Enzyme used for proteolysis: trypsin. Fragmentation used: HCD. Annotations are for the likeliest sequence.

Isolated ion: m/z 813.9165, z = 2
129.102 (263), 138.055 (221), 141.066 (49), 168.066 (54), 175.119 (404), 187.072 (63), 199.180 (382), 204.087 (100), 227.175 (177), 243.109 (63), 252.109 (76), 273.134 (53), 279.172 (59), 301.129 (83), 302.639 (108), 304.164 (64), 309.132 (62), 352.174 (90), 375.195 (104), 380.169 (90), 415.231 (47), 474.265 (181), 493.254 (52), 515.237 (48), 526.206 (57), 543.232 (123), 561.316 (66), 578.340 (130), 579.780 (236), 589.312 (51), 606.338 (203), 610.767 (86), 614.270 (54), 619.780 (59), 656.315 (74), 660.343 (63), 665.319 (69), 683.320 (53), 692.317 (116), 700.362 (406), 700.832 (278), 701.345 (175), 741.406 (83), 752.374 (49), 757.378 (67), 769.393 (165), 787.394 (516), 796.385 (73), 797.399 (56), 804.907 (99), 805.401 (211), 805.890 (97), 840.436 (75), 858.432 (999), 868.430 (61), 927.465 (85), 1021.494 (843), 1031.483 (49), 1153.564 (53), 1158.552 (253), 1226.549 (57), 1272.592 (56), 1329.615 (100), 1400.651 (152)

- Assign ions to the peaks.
  175.119: y1
304.164: y2
375.195: y3
474.265: y4
700.362: y6
787.394: y7
858.432: y8
1021.494: y9
1158.552: y10
579.780: y10²⁺
1272.592: y11
1329.615: y12
665.319: y12²⁺
1400.651: y13
700.832: y13²⁺
757.378: y14²⁺
227.175: b2
606.338: b6
769.393: b7
840.436: b8
927.465: b9
1153.564: b11
692.317: y13-NH3²⁺
589.312: b6-NH3
752.374: b7-NH3
199.180: a2
578.340: a6
741.406: a7
804.907: precursor-H2O²⁺
805.401: precursor-NH3²⁺
243.109: AGN internal
252.109: NH internal
273.134: HY-CO internal
301.129: HY internal
309.132: GNH internal
380.169: AGNH internal

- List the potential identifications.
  {"LIAGNHYASPEVAER": 0.99}

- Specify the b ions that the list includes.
  b2, b6, b7, b8, b9 and b11.

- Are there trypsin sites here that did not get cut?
  Zero missed sites.

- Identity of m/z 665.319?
  The peak at m/z 665.319 is the ion y12²⁺, which here means the last 12 residues (GNHYASPEVAER), charge 2+.

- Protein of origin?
  Spectrin alpha actinin (EmuJ_000151600, A0A087VZH0), residues 549 to 563.